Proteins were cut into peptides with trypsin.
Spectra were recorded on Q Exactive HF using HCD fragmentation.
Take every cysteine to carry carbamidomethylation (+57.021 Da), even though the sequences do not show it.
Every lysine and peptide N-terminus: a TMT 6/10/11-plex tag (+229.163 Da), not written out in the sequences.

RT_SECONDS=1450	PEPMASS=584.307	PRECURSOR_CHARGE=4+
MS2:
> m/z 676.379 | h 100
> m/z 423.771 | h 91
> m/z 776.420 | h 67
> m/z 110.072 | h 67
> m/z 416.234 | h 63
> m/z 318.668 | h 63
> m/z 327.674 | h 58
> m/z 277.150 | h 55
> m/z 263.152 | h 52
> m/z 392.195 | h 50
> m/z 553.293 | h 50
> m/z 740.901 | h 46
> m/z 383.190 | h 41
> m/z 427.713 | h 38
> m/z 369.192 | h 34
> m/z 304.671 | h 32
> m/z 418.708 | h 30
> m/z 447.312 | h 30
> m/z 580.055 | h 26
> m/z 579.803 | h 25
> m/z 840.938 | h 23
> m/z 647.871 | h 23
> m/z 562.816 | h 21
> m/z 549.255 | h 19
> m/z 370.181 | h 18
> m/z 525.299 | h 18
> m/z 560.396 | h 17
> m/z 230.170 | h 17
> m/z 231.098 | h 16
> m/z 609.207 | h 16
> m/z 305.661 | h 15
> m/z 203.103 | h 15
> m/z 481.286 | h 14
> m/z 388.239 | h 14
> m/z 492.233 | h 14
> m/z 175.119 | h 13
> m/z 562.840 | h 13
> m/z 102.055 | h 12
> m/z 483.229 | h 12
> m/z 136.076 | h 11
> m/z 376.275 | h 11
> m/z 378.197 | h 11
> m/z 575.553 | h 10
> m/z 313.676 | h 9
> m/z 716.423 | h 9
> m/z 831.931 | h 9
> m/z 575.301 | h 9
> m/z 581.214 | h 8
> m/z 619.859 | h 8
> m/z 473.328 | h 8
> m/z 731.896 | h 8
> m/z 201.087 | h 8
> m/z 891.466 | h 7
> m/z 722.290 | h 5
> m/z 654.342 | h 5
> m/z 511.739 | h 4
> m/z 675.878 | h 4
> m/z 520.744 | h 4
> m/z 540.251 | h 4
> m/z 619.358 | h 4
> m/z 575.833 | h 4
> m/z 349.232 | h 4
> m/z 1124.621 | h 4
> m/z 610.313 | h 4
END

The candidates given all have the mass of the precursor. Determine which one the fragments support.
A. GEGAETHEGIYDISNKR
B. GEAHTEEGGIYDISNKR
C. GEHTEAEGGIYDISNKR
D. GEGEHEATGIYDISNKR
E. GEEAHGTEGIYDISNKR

C; GEHTEAEGGIYDISNKR. Matched b and y ion counts: 10 for A, 14 for B, 22 for C, 11 for D and 10 for E.

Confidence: 99%
Interpreted peaks:
| m/z | ion |
|---|---|
| 676.379 | y10^2+ |
| 423.771 | y5^2+ |
| 776.420 | y12^2+ |
| 110.072 | immonium H |
| 416.234 | b2 |
| 318.668 | b4-18^2+ |
| 327.674 | b4^2+ |
| 277.150 | b3^2+ |
| 392.195 | b5^2+ |
| 553.293 | b3 |
| 740.901 | y11^2+ |
| 383.190 | b5-18^2+ |
| 427.713 | b6^2+ |
| 418.708 | b6-18^2+ |
| 580.055 | parent-17^4+ |
| 579.803 | parent-18^4+ |
| 840.938 | y13^2+ |
| 647.871 | y9^2+ |
| 562.816 | y7^2+ |
| 549.255 | b9^2+ |
| 525.299 | a3 |
| 230.170 | whole tag |
| 231.098 | internal TE |
| 203.103 | internal TE-28 |
| 481.286 | y6^2+ |
| 388.239 | a2 |
| 492.233 | b7^2+ |
| 175.119 | y1 |
| 102.055 | immonium E |
| 483.229 | b7-18^2+ |
| 136.076 | immonium Y |
| 716.423 | y4-17 |
| 831.931 | y13-18^2+ |
| 731.896 | y11-18^2+ |
| 201.087 | internal EA |
| 891.466 | y14^2+ |
| 654.342 | b4 |
| 511.739 | b8-18^2+ |
| 520.744 | b8^2+ |
| 540.251 | b9-18^2+ |
| 619.358 | y8^2+ |
| 1124.621 | y7 |